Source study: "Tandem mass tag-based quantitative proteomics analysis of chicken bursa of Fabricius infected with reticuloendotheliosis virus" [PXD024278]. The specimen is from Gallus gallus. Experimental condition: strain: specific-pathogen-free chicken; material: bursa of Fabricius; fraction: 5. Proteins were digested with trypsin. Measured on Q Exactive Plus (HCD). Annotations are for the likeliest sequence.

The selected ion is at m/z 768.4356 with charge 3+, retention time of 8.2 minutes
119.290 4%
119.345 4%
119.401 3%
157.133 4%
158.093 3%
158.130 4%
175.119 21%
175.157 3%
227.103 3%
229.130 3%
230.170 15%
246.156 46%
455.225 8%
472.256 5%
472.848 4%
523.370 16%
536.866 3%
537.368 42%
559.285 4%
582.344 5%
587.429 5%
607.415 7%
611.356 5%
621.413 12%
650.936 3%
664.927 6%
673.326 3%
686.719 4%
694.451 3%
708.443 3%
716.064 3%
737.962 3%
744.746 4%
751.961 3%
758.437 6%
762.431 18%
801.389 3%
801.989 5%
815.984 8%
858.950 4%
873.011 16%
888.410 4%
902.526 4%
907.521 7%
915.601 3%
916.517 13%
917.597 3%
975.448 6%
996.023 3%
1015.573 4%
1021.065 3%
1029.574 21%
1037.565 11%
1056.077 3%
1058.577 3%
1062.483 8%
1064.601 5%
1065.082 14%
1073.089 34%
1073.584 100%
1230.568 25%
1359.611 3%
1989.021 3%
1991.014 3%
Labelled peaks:
175.119,y1
246.156,y2
472.256,y4
559.285,y5
673.326,y6
801.389,y7
888.410,y8
975.448,y9
1062.483,y10
1230.568,y12
1359.611,y13
858.950,y14^2+
587.429,b1
472.848,b2^2+
537.368,b3^2+
621.413,b5^2+
664.927,b6^2+
708.443,b7^2+
751.961,b8^2+
815.984,b9^2+
873.011,b10^2+
916.517,b11^2+
1029.574,b13^2+
1065.082,b14^2+
158.093,y1-17
229.130,y2-17
455.225,y4-17
907.521,b11-18^2+
1021.065,b13-17^2+
1056.077,b14-18^2+
762.431,precursor-18^3+
227.103,int(EP)
230.170,whole tag
Proposed sequence: [TMT6plex]-K[TMT6plex]K[TMT6plex]EPASSSQNSPEAR, probability 99%
PTMs: a TMT 6/10/11-plex tag on the N-terminus, a TMT 6/10/11-plex tag on K1 and a TMT 6/10/11-plex tag on K2; Precursor mass error: +0.0 ppm; Explained intensity: 56%; Precursor neutral mass: 2302.285 Da